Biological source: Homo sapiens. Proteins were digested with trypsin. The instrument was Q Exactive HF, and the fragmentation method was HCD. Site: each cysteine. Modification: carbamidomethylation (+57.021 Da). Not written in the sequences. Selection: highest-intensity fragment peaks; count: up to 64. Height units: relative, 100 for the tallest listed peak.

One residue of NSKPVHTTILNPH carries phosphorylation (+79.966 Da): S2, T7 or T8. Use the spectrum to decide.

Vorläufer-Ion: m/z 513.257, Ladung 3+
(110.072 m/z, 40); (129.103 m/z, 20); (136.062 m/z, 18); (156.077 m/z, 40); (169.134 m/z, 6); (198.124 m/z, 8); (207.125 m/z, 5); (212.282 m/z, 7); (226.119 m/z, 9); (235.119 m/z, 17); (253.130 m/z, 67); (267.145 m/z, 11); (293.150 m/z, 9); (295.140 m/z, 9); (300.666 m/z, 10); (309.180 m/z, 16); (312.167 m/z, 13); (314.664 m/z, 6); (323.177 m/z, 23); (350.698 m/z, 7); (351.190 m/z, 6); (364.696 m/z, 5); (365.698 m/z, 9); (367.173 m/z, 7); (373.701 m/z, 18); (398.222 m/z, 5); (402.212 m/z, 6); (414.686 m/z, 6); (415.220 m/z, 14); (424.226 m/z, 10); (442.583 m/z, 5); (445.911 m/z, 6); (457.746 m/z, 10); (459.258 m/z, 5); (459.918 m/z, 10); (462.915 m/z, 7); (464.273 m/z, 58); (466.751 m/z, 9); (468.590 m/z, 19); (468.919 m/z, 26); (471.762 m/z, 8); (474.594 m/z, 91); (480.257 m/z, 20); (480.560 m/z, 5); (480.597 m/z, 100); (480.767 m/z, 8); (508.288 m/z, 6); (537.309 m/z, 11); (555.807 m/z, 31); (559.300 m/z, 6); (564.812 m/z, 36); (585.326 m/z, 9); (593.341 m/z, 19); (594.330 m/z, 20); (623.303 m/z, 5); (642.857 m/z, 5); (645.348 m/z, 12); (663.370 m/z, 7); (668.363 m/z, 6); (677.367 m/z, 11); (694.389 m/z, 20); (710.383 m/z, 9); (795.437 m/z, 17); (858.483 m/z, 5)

On the basis of y8^2 at 466.751, y10^2 at 564.812 and y7 at 795.437, the site that fits is S2, not T7. Compatible with y10^2 at 564.812, y6 at 694.389 and y7 at 795.437: S2. Not compatible: T8. The modification lies on S2, hence NS(+79.97)KPVHTTILNPH.

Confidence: 99%
Interpreted peaks:
  156.077 y1
  253.130 y2
  367.173 y3
  480.257 y4
  593.341 y5
  694.389 y6
  795.437 y7
  398.222 y7^2
  466.751 y8^2
  564.812 y10^2
  235.119 y2-H2O
  677.367 y6-NH3
  457.746 y8-H2O^2
  555.807 y10-H2O^2
  663.370 y12-H3PO4^2
  312.167 b3-H3PO4
  508.288 b5-H3PO4
  645.348 b6-H3PO4
  323.177 b6-H3PO4^2
  373.701 b7-H3PO4^2
  424.226 b8-H3PO4^2
  480.767 b9-H3PO4^2
  537.309 b10-H3PO4^2
  594.330 b11-H3PO4^2
  642.857 b12-H3PO4^2
  480.597 p-H3PO4^3
  110.072 immonium H